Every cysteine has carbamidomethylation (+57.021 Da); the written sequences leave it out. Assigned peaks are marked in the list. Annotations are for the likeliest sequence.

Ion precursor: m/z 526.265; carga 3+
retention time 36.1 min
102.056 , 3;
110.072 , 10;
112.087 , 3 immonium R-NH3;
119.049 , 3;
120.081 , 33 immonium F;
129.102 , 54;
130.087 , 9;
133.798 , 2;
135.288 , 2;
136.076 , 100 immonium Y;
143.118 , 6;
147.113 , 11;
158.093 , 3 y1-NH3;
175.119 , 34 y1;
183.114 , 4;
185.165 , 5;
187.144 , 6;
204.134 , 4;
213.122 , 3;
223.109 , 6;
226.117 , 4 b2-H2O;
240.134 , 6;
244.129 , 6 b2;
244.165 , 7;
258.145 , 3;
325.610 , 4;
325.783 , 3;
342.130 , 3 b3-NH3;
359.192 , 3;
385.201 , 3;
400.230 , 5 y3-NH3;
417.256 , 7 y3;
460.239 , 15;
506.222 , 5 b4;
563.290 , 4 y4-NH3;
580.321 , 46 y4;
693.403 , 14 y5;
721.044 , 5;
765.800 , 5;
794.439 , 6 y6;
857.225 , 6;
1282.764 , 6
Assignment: KDDFYNTIYNKR
Reliability: 99%
Modified residues: none
Bond coverage: 7 of 11
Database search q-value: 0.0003
Precursor neutral mass: 1575.773 Da
Order not fixed by the main ion series: K1-D2, D3-F4, Y5-N6, N10-K11

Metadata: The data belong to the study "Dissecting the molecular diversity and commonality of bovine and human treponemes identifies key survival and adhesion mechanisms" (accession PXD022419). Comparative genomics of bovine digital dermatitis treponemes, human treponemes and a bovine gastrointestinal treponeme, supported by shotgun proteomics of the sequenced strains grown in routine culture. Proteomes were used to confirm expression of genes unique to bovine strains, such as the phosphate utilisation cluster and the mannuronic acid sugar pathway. Sample conditions: material: cell pellet. Protease: trypsin. Instrument: Q Exactive.